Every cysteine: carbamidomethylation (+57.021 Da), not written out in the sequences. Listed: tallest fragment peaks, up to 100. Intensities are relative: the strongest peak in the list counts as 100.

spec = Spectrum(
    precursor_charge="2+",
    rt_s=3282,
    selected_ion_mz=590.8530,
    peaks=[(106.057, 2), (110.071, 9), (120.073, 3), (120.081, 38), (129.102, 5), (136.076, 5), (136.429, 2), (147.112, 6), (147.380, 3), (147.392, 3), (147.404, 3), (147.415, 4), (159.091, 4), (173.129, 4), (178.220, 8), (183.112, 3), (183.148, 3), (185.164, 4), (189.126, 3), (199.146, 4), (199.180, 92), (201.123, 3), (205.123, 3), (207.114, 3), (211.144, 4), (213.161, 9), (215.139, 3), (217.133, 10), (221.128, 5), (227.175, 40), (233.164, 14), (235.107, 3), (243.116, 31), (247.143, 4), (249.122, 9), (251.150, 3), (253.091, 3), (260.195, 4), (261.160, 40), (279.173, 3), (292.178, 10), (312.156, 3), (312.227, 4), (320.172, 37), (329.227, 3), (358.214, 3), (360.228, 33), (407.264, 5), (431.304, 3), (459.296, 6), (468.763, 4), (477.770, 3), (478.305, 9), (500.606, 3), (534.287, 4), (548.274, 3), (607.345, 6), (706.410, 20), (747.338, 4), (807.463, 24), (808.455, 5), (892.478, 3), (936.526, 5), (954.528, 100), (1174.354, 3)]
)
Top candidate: IIFTVEAFLK
Reliability: 99%
Modified residues: none; Calculated monoisotopic mass: 1179.6903 Da; Mass error: +0.9 ppm; Bonds covered: 8 of 9; Measured neutral mass: 1179.691 Da; Stretches of unproven order: none
Ions assigned: 120.081: imm(F); 129.102: y1-18; 147.112: y1; 173.129: int(TV-28); 183.112: int(TV-18); 199.180: a2; 201.123: int(TV); 221.128: int(FT-28); 227.175: b2; 233.164: int(IF-28); 249.122: int(FT); 260.195: y2; 261.160: int(IF); 407.264: y3; 468.763: y8-18^2+; 477.770: y8^2+; 478.305: y4; 607.345: y5; 706.410: y6; 807.463: y7; 808.455: y7 isotope; 936.526: y8-18; 954.528: y8

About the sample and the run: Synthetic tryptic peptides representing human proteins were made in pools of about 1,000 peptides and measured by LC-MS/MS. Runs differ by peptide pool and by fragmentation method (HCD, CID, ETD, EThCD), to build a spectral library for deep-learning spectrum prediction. Sample conditions: run type: standard; material: synthetic tryptic peptide pool. Peptides were fragmented with HCD and the spectra were recorded on Orbitrap Fusion ETD. Material: synthetic peptides.